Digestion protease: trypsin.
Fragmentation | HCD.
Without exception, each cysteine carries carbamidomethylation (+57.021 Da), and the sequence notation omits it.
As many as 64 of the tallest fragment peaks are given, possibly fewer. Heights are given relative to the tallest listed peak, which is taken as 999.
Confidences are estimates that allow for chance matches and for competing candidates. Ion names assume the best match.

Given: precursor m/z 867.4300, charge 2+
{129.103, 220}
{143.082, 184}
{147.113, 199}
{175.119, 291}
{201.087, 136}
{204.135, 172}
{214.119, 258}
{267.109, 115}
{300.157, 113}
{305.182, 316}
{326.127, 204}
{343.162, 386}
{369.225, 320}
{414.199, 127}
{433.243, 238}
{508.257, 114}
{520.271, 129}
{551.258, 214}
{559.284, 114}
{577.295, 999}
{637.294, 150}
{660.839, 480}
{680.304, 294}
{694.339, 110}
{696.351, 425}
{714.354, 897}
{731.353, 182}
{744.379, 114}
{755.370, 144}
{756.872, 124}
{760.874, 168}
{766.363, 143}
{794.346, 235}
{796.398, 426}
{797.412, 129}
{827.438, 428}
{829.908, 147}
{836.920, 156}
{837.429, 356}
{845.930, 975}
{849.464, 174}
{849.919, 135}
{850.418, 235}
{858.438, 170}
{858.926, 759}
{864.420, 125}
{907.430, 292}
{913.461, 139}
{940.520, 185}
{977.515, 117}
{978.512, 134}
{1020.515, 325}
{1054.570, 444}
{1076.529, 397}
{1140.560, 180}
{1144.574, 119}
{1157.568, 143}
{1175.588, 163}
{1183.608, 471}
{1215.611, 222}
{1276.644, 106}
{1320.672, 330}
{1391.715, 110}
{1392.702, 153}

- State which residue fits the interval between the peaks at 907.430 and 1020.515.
  Observed difference: 113.085. Matching residue: leucine or isoleucine (L/I). Residue mass: 113.084.

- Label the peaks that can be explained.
  y1 +K at 147.113 | y2 +G at 204.135 | y3 +T at 305.182 | y5 +GA at 433.243 | y6 +S at 520.271 | y7 +G at 577.295 | y8 +H at 714.354 | y9 +I at 827.438 | y10 +I at 940.520 | y11 +N at 1054.570 | y12 +E at 1183.608 | y13 +H at 1320.672 | y13(2+) at 660.839 | y14 +A at 1391.715 | y14(2+) at 696.351 | y15(2+) +E at 760.874 | y16(2+) +A at 796.398 | b1 +(+43.01)-V at 143.082 | b2 +A at 214.119 | b3 +E at 343.162 | b4 +A at 414.199 | b5 +H at 551.258 | b6 +E at 680.304 | b7 +N at 794.346 | b8 +I at 907.430 | b9 +I at 1020.515 | b10 +H at 1157.568 | y1-18 at 129.103 | y7-18 at 559.284 | b15-18(2+) at 756.872 | parent-18(2+) at 858.438 | parent-17(2+) at 858.926 | int AE at 201.087 | int HE at 267.109

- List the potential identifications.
  1) (+43.01)-VAEAHENIIHGSGATGK 0.99

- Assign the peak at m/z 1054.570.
  The ion at m/z 1054.570 is y11, corresponding to the last 11 residues (NIIHGSGATGK), charge 1+.

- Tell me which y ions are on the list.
  y1, y2, y3, y5, y6, y7, y8, y9, y10, y11, y12, y13, y14, y15 and y16.